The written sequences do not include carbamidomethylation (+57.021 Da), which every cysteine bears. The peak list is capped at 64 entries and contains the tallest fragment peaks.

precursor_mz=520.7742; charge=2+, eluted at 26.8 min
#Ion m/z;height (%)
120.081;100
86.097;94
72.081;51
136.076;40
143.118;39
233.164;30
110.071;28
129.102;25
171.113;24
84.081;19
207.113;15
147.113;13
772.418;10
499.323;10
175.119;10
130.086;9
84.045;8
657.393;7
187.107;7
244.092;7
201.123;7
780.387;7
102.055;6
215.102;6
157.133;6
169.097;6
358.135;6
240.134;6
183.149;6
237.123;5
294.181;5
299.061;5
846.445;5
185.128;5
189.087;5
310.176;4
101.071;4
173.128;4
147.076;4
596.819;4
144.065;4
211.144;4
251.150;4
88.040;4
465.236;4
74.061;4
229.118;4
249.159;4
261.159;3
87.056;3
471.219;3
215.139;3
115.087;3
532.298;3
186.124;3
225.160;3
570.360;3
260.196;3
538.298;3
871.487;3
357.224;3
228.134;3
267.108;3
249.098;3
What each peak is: 120.081 -> imm F | 86.097 -> imm L/I | 136.076 -> imm Y | 233.164 -> a2 | 129.102 -> y1-H2O | 84.081 -> imm K-NH3 | 147.113 -> y1 | 130.086 -> y1-NH3 | 84.045 -> imm E-H2O | 244.092 -> internal-NE | 780.387 -> y6 | 102.055 -> imm E | 358.135 -> internal-NEN | 310.176 -> y2 | 261.159 -> b2 | 87.056 -> imm N | 471.219 -> internal-LNEN | 228.134 -> internal-LN
Shortlist: {"FLNENLYK": "90%"}
Modified residues: none
Molecular formula: C49H73N11O14
Mass error: +0.0 ppm
Intensity explained: 52%
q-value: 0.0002
Protein match: Exported protein, putative phage protein (VSAL_I1922, B6EGM7)
Species: Aliivibrio salmonicida
Precursor neutral mass: 1039.534 Da

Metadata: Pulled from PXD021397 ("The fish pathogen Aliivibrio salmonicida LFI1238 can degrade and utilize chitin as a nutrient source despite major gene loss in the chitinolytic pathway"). Sample: Aliivibrio salmonicida LFI1238. Sample conditions: strain: LFI1238; medium: minimal medium with 1% beta-chitin as sole carbon source; time: mid-exponential phase. Protease used: trypsin. These are HCD spectra acquired on Q Exactive.